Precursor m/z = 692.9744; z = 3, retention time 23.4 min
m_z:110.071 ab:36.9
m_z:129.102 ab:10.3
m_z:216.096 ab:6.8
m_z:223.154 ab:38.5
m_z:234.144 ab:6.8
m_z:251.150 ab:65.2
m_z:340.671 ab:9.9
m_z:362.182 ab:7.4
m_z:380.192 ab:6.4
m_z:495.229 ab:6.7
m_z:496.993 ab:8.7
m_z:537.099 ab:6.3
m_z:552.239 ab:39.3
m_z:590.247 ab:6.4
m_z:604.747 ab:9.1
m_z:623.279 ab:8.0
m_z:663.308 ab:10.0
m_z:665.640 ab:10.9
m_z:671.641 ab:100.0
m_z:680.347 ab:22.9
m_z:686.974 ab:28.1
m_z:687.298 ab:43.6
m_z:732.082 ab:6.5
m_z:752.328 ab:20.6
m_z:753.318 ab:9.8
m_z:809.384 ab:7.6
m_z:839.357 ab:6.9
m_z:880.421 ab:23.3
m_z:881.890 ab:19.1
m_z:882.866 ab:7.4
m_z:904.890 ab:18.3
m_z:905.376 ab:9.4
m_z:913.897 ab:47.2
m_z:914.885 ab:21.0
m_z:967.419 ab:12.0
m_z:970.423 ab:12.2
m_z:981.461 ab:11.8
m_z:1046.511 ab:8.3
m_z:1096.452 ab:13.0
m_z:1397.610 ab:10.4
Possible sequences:
1. HLENEESQETAEKGGGM[Oxidation]SK [high]
Modified residues: oxidation on M17 | Formula: C82H133N25O36S | Precursor mass error: -2.5 ppm | Share of listed intensity explained: 88% | Bond coverage: 14 of 18 | Source protein: Protein FAM170A (FAM170A, A1A519) | Protein's organism: Homo sapiens | Observed mass: 2075.901 Da | Stretches of unproven order: N4-E5, G15-M17, S18-K19
Identified fragments: 110.071: immonium H, 129.102: y1-18, 216.096: internal-SQ, 223.154: a2, 234.144: y2, 251.150: b2, 340.671: y7^2+, 362.182: b3-18, 380.192: b3, 495.229: y5, 552.239: y6, 590.247: b10-18^2+, 623.279: b5, 663.308: y13^2+, 671.641: precursor-64^3+, 680.347: y7, 686.974: precursor-18^3+, 687.298: precursor-17^3+, 752.328: b6, 809.384: y8, 839.357: b7, 880.421: y9, 881.890: y17-64^2+, 904.890: y17-18^2+, 905.376: y17-17^2+, 913.897: y17^2+, 967.419: b8, 970.423: y18^2+, 981.461: y10, 1046.511: y11-64, 1096.452: b9

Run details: The specimen is from Homo sapiens. Proteins were cut into peptides with trypsin. The technique used to fragment the peptides was HCD.